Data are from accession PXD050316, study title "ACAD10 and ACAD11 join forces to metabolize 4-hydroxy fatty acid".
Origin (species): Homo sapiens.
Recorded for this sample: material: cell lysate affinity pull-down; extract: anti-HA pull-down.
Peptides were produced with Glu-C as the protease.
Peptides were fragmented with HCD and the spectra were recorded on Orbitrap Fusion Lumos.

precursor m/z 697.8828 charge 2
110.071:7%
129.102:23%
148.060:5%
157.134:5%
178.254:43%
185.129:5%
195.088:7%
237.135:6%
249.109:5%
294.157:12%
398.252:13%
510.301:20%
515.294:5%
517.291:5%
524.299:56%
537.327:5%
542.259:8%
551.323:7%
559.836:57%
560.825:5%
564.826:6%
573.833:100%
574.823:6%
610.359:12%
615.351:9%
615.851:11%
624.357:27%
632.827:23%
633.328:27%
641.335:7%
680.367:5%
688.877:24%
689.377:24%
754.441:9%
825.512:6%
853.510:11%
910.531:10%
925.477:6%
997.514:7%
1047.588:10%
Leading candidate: LAGRPMKVGHVTE
Confidence: 99%
Close rivals: none in contention
Modifications: none
Calculated monoisotopic mass: 1393.7500 Da
Intensity explained: 69%
Bond coverage: 8 of 12
Protein match: RNA-binding protein 39 (RBM39, Q14498)
Position in protein: 316-328
Observed mass: 1393.751 Da
Order taken from the database: L1-A2, G3-R4, P5-K7
Peak labels:
| m/z | ion |
|---|---|
| 148.060 | y_1 |
| 249.109 | y_2 |
| 542.259 | y_5 |
| 997.514 | y_9 |
| 185.129 | b_2 |
| 398.252 | b_4 |
| 754.441 | b_7 |
| 853.510 | b_8 |
| 910.531 | b_9 |
| 1047.588 | b_10 |
| 524.299 | b_10++ |
| 573.833 | b_11++ |
| 624.357 | b_12++ |
| 632.827 | y_12-NH3++ |
| 515.294 | b_10-H2O++ |
| 564.826 | b_11-H2O++ |
| 615.351 | b_12-H2O++ |
| 157.134 | a_2 |
| 825.512 | a_8 |
| 688.877 | precursor-H2O++ |
| 689.377 | precursor-NH3++ |
| 195.088 | int GH |
| 237.135 | int HV |
| 294.157 | int VGH |
| 110.071 | Imm-H |
| 615.851 | b_12-H2O++ iso1 |
| 633.328 | y_12-NH3++ iso1 |